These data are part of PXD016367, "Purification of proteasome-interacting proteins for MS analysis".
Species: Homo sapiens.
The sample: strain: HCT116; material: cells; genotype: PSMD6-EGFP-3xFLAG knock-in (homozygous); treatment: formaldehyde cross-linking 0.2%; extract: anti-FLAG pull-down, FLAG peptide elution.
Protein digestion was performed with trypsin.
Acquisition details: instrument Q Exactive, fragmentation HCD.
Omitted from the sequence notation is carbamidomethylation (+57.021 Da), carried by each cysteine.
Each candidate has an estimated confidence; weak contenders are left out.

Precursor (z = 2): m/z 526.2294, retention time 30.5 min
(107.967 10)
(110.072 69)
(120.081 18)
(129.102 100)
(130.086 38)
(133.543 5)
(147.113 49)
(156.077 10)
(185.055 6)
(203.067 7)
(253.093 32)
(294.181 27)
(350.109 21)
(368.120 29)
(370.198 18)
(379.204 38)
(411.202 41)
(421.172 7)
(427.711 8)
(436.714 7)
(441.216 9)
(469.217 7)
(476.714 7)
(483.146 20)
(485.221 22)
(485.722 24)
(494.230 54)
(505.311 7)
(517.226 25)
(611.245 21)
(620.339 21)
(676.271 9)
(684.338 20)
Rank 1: DDHDKM[+15.9949]FK
Certainty: 99%
Mods: oxidation on M6; Precursor error: +0.2 ppm; Bonds covered: 6 of 7; Source protein: Proteasome subunit beta type-2 (PSMB2, P49721); Residues whose order the peaks leave open: none
Peak assignments: 110.072: imm(H); 120.081: imm(F); 129.102: y1-H2O; 130.086: y1-NH3; 147.113: y1; 203.067: a2; 253.093: int(DH); 294.181: y2; 350.109: b3-H2O; 368.120: b3; 379.204: y6-CH4SO^2; 411.202: y6^2; 441.216: y3; 483.146: b4; 494.230: precursor-CH4SO^2; 505.311: y4-CH4SO; 517.226: precursor-H2O^2; 611.245: b5; 620.339: y5-CH4SO; 684.338: y5